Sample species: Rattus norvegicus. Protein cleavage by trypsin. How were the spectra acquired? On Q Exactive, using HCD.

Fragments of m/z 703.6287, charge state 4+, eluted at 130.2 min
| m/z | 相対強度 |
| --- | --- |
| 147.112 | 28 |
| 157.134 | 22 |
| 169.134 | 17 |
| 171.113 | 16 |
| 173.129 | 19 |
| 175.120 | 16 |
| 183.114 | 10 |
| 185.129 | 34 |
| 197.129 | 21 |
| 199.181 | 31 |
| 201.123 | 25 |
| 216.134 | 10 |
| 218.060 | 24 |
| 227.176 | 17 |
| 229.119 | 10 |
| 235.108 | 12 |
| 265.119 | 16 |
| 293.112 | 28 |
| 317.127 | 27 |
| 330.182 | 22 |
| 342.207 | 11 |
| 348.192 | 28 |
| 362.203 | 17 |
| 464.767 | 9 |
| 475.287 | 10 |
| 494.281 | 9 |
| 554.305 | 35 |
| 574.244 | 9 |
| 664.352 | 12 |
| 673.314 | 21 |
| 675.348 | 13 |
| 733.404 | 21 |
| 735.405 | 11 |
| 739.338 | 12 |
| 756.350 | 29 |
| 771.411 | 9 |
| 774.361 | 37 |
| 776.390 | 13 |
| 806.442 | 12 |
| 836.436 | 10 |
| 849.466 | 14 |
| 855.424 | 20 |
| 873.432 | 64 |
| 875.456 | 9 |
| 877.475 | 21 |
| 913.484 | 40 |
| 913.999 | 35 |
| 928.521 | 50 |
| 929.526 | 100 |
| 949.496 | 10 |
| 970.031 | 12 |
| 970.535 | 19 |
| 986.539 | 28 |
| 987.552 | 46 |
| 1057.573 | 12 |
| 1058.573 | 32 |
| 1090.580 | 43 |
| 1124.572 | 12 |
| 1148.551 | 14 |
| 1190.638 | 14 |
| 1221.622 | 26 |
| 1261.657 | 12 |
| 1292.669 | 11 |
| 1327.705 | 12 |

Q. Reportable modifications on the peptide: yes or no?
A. Yes. Reportable: oxidation on M24.

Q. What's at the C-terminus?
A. K, lysine.

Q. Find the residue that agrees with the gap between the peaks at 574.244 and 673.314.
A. Delta = 99.070; match: valine (V) (residue mass 99.068).

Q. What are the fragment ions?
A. 147.112: y1, 216.134: b2, 574.244: b5, 664.352: y12^2, 673.314: b6, 735.405: y6, 756.350: b7-18, 771.411: y14^2, 774.361: b7, 806.442: y7, 849.466: y16^2, 855.424: b8-18, 873.432: b8, 877.475: y8, 913.484: y18^2, 970.031: y19^2, 970.535: y19^2 M+1, 1190.638: y11, 1327.705: y12

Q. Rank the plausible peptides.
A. SKDDQVTVIGAGVTLHEALAAAEM(ox)LKK, 0.99

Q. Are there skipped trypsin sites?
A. Missed cleavages: 2; C-terminal to K2 and K26.

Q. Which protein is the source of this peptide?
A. Transketolase (Tkt, P50137), residues 498 to 524.

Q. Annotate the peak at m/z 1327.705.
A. The peak at m/z 1327.705 belongs to y12, i.e. the last 12 residues (HEALAAAEMLKK), charge 1+.